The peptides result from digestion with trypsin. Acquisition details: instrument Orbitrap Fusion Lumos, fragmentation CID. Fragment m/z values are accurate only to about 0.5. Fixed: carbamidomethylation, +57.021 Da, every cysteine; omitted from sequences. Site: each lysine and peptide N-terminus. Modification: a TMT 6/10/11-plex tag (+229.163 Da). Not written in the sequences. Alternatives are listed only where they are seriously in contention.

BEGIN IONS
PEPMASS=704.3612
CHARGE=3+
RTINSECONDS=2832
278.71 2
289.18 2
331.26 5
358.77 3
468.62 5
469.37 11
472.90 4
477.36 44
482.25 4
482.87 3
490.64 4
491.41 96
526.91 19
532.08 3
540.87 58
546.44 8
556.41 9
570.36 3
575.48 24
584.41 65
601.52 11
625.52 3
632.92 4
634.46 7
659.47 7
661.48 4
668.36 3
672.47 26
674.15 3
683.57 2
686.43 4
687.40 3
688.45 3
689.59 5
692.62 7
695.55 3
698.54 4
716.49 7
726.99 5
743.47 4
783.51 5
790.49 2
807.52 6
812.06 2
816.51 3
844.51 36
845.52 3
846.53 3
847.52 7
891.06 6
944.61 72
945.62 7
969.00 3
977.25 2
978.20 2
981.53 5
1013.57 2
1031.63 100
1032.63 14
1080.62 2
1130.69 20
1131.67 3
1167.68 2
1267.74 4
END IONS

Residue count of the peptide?
Length: 17 residues.

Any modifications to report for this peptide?
No, nothing to report.

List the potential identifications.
{"TPQCQHVSPGMLGSINR": "confident, 99%"}

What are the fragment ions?
y2 = 289.18, b1 = 331.26, y9^2 = 472.90, b6^2 = 491.41, b7^2 = 540.87, y5 = 546.44, b3 = 556.41, b8-18^2 = 575.48, b8^2 = 584.41, b9^2 = 632.92, y12^2 = 634.46, y6 = 659.47, b10^2 = 661.48, a4 = 688.45, b4 = 716.49, b11^2 = 726.99, b12^2 = 783.51, y7 = 790.49, a5 = 816.51, b5 = 844.51, b5+i = 845.52, y8 = 847.52, y16^2 = 891.06, y9 = 944.61, y9+i = 945.62, b6 = 981.53, y10-18 = 1013.57, y10 = 1031.63, y10+i = 1032.63, b7 = 1080.62, y11 = 1130.69, y11+i = 1131.67, b8 = 1167.68, y12 = 1267.74

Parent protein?
Mis18-binding protein 1 (MIS18BP1, Q6P0N0), residues 1035 to 1051.

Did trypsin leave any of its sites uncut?
It has none.

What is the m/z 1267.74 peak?
At m/z 1267.74: y12, corresponding to the last 12 residues (HVSPGMLGSINR), charge 1+.